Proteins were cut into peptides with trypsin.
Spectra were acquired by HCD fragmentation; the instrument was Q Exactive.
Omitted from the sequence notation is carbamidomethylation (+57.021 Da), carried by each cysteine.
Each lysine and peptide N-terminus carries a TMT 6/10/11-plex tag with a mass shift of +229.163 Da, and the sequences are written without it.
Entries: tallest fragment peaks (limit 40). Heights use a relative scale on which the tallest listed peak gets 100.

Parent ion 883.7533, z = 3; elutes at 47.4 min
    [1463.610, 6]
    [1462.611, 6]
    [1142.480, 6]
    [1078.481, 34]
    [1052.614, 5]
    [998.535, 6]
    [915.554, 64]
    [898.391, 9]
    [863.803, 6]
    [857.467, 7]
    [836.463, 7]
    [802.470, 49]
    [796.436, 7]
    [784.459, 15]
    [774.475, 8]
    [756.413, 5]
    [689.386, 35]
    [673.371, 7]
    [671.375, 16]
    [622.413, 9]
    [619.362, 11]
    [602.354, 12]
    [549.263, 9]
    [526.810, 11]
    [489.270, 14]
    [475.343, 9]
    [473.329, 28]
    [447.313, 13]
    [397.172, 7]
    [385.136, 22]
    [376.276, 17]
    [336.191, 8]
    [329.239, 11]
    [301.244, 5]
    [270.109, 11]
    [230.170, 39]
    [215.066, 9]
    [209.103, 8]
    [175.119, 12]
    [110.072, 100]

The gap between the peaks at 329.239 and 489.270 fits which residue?
With a residue mass of 160.031, cysteine (C) with carbamidomethylation matches the gap of 160.031.

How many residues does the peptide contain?
Peptide length = 22 residues.

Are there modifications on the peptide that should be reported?
Yes - oxidation on M14.

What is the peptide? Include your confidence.
VCISILHAPGDDPM[Oxidation]GYESSAER
Reliability: 99%
Other contenders: none close

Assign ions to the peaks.
Imm-H = 110.072, y1 = 175.119, internal HA = 209.103, tag ion = 230.170, internal PGD = 270.109, a1 = 301.244, b1 = 329.239, internal PGDD = 385.136, b2 = 489.270, b7 2+ = 526.810, y5 = 549.263, b3 = 602.354, b4-H2O = 671.375, b4 = 689.386, a5 = 774.475, b5-H2O = 784.459, b5 = 802.470, y8 = 898.391, b6 = 915.554, b7 = 1052.614, y10-CH4SO = 1078.481, y10 = 1142.480, y14-CH4SO = 1462.611, y14-CH4SO 13C = 1463.610

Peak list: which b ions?
b1, b2, b3, b4, b5, b6 and b7.

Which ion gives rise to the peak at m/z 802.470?
Peak m/z 802.470 -> b5: the first 5 residues (VCISI), charge 1+.

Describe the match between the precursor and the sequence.
Calculated m/z: 883.7544; error: -1.2 ppm.